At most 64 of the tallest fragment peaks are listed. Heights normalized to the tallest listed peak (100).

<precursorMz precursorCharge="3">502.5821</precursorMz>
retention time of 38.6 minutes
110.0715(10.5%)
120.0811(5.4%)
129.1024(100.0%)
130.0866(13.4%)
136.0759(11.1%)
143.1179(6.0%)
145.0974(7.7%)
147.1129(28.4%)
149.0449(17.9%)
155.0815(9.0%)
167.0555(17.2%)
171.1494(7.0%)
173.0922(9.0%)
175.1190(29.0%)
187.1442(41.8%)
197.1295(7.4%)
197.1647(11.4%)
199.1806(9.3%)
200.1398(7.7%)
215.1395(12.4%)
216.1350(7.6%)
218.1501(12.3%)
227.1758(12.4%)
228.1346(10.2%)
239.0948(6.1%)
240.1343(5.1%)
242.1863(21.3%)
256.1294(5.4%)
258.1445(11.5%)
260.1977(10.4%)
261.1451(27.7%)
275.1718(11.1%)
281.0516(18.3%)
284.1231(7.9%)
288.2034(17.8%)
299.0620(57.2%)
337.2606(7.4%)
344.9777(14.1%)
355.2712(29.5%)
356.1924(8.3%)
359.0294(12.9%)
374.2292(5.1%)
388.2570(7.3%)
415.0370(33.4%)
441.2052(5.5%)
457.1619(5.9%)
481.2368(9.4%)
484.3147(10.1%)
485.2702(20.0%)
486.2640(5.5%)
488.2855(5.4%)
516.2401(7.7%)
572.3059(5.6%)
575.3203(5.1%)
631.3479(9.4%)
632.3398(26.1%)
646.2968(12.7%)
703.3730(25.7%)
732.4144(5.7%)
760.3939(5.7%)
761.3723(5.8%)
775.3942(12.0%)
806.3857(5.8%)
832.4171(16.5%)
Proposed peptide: TLKNDC(pam)EENGLAK, high, 99%
PTMs: propionamide on C6
Calculated monoisotopic mass: 1504.7192 Da
Precursor error: +3.5 ppm
Intensity explained: 31%
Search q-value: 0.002
Protein match: 17S U2 SnRNP complex component HTATSF1 (HTATSF1, O43719)
Residues: 507-519
Neutral mass: 1504.724 Da
Order taken from the database: T1-L2, K3-D5, E8-N9, G10-L11
Marked peaks: y1+ at 147.1129 | y2+ at 218.1501 | y4+ at 388.2570 | y6+ at 631.3479 | y7+ at 760.3939 | y11++ at 646.2968 | b2+ at 215.1395 | b5+ at 572.3059 | y1-H2O+ at 129.1024 | y1-NH3+ at 130.0866 | y2-H2O+ at 200.1398 | y5-NH3+ at 485.2702 | b2-H2O+ at 197.1295 | a2+ at 187.1442

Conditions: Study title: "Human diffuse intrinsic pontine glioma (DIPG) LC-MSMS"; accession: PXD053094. Sample species: Homo sapiens. The sample: material: anti-Flag immunoprecipitate from whole-cell lysate; extract: Flag affinity pull-down, SDS-PAGE gel bands. The digestion used trypsin. Acquisition details: instrument Q Exactive HF, fragmentation HCD.